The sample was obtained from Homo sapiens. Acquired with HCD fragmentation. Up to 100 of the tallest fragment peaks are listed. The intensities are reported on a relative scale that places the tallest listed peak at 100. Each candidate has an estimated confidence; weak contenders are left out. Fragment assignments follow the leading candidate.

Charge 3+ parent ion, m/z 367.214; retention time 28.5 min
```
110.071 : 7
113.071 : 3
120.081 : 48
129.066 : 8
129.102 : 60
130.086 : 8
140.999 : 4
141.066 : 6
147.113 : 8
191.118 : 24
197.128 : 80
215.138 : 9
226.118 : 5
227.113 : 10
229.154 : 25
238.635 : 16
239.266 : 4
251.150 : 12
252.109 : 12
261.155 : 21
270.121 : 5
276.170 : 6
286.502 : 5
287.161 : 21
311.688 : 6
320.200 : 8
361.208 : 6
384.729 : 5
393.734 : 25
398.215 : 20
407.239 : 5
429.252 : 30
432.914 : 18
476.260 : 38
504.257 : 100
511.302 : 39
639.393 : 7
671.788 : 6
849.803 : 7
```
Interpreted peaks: 147.113 y(1), 261.155 y(2), 398.215 y(3), 511.302 y(4), 639.393 y(5), 320.200 y(5)^2+, 393.734 y(6)^2+, 429.252 y(7)^2+, 286.502 y(7)^3+, 129.102 y(1)-H2O, 130.086 y(1)-NH3, 311.688 y(5)-NH3^2+, 226.118 b(2)-NH3, 113.071 b(2)-H2O^2+, 110.071 H immonium, 120.081 F immonium
Likeliest peptide: KNAFKLHNK
Confidence: 90%
Elemental formula: C50H82N16O12; Monoisotopic mass: 1098.6298 Da; Organism: Homo sapiens; Residues whose order the peaks leave open: K1-N2